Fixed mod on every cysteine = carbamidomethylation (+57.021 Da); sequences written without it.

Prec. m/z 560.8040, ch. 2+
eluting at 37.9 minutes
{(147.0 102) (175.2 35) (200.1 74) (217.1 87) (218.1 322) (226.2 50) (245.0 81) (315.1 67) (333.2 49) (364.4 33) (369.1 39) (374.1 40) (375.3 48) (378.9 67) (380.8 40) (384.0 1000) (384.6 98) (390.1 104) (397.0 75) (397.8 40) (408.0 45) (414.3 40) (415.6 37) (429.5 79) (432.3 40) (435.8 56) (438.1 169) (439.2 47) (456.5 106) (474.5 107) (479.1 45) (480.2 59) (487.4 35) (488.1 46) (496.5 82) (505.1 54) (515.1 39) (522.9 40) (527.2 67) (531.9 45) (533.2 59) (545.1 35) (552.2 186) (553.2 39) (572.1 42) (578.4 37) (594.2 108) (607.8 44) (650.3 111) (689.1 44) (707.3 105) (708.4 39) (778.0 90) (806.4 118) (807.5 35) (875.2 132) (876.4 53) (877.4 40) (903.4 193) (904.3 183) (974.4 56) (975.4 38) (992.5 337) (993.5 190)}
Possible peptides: {"KGEVINFDAK": "very high"}
Modified residues: none
Error: +0.9 ppm
Taxon: Filifactor alocis
Precursor neutral mass: 1119.593 Da
Residues the ladder does not order: G2-E3
Labelled peaks:
y_1: 147.0
y_2-H2O: 200.1
y_2: 218.1
y_3: 333.2
b_4: 414.3
y_4: 480.2
y_9 2+: 496.5
b_5: 527.2
y_5: 594.2
y_6: 707.3
y_6 M+1: 708.4
y_7: 806.4
y_7 M+1: 807.5
b_8: 903.4
y_9: 992.5
y_9 M+1: 993.5

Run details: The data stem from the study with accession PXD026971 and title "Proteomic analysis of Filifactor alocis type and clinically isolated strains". Material from Filifactor alocis was analysed. Sample conditions: material: cells; medium: fastidious anaerobe agar; time: 3 days; extract: tryptic digest (PreOmics iST). Digestion protease: trypsin. MS/MS on Orbitrap Fusion, fragmentation by HCD. Expect fragment mass errors of up to 0.5 m/z.